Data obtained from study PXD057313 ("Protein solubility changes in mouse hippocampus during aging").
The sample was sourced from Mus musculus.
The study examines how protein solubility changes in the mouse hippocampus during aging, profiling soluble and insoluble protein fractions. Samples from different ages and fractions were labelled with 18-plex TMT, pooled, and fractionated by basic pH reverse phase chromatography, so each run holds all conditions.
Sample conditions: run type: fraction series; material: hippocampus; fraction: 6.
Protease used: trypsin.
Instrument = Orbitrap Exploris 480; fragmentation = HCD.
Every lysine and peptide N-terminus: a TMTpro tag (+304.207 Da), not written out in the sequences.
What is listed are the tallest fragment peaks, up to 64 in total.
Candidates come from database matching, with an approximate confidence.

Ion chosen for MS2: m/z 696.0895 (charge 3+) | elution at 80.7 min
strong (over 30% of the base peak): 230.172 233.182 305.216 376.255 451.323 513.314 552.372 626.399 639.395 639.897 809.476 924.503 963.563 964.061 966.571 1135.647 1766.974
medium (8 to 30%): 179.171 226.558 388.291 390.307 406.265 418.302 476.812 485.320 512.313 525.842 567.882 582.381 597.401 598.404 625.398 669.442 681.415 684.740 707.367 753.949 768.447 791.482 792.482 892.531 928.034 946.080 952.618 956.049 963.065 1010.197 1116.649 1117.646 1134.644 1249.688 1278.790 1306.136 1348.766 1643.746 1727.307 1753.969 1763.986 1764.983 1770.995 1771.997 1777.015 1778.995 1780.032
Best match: TKNPLDQETK (confident)
Modified residues: only the fixed ones; Molecular formula: C73[13C]21H159N17[15N]6O28; Monoisotopic mass: 2085.2252 Da; Error: +10.3 ppm; Neutral mass: 2085.247 Da; Order taken from the database: K2-N3, P4-L5
Interpreted peaks: y1+ at 451.323, cleaved tag at 305.216, y4+ at 809.476, y5+ at 924.503, y2+ at 552.372, b6++ isotope at 639.897, b6++ at 639.395, y7+ isotope at 1135.647, b3++ at 476.812, y7+ at 1134.644, b3+ at 952.618, b1+ at 406.265, y3+ at 681.415